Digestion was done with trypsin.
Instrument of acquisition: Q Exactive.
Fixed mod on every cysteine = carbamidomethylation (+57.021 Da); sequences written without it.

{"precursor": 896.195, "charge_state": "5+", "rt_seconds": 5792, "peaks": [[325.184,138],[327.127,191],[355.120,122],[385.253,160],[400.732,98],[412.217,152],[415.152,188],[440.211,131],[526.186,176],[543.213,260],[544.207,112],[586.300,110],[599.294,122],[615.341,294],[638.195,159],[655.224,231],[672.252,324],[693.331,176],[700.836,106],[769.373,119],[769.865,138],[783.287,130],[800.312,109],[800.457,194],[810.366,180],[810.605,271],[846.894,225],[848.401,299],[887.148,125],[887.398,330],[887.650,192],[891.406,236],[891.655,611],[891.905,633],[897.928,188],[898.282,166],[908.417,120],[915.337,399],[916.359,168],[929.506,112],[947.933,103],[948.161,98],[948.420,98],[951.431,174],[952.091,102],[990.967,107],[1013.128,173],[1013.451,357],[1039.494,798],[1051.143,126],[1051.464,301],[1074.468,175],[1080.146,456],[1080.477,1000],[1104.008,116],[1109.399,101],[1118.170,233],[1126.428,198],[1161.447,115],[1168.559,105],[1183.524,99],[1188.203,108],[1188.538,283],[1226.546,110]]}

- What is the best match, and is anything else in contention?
  DQGNQEQDPNISNGEEEEEKEPGEVGTHNDNQEGKTELPR (firm)

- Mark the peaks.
  int(PNI)	325.184
int(DPN)	327.127
y3	385.253
y7 2+	400.732
int(PNIS)	412.217
b4	415.152
int(DPNI)	440.211
b5-NH3	526.186
b5	543.213
y10 2+	586.300
y5	615.341
b6-NH3	655.224
b6	672.252
y19 3+	693.331
y12 2+	700.836
y13 2+	769.373
b7-NH3	783.287
b7	800.312
y7	800.457
y15 2+	848.401
y16 2+	897.928
b8	915.337
y8	929.506
y18 2+	990.967
y27 3+	1013.128
y19 2+	1039.494
y28 3+	1051.143
y29 3+	1080.146
y29 3+ isotope	1080.477
y20 2+	1104.008
b10-NH3	1109.399
b10	1126.428
y32 3+	1188.203
y32 3+ isotope	1188.538
y33 3+	1226.546

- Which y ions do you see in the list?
  y3, y5, y7, y8, y10, y12, y13, y15, y16, y18, y19, y20, y27, y28, y29, y32 and y33.

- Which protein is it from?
  SPARC-like protein 1 (SPARCL1, F6R2E7, Macaca mulatta), residues 187 to 226; number of other genes with the same peptide: 1.

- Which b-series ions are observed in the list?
  b4, b5, b6, b7, b8 and b10.

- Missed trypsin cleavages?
  The sequence shows 2: after K20 and K35.